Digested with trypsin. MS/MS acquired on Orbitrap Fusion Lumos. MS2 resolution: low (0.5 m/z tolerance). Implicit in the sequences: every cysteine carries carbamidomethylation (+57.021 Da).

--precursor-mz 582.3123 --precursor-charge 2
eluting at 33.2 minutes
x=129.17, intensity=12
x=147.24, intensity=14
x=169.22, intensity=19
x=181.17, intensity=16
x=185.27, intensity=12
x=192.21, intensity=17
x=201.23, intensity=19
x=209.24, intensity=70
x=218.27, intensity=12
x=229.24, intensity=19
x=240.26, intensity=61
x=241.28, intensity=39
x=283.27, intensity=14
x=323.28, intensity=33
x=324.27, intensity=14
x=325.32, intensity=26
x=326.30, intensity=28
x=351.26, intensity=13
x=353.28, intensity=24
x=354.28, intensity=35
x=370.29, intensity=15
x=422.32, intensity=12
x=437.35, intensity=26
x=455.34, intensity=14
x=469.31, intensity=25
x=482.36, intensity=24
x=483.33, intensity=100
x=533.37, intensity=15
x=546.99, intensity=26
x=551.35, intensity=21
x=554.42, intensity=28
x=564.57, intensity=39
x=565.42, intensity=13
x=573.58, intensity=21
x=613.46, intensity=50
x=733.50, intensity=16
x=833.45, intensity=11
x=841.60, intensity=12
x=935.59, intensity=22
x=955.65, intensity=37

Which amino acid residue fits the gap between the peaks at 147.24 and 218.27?
The gap comes to 71.03. The residue that fits is alanine (A), residue mass 71.04.

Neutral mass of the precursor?
Evaluating 2 × (m/z − 1.00728) gives 1162.610 Da.

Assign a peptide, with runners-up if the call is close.
AHNVEPGQIAK
ID confidence: 99%

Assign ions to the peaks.
129.17 [y1-H2O], 147.24 [y1], 181.17 [a2], 192.21 [b2-NH3], 201.23 [y2-NH3], 209.24 [b2], 218.27 [y2], 323.28 [b3], 353.28 [b7++], 422.32 [b4], 533.37 [b5-H2O], 546.99 [y10++], 551.35 [b5], 573.58 [precursor-H2O++], 613.46 [y6], 833.45 [b8], 841.60 [y8], 955.65 [y9]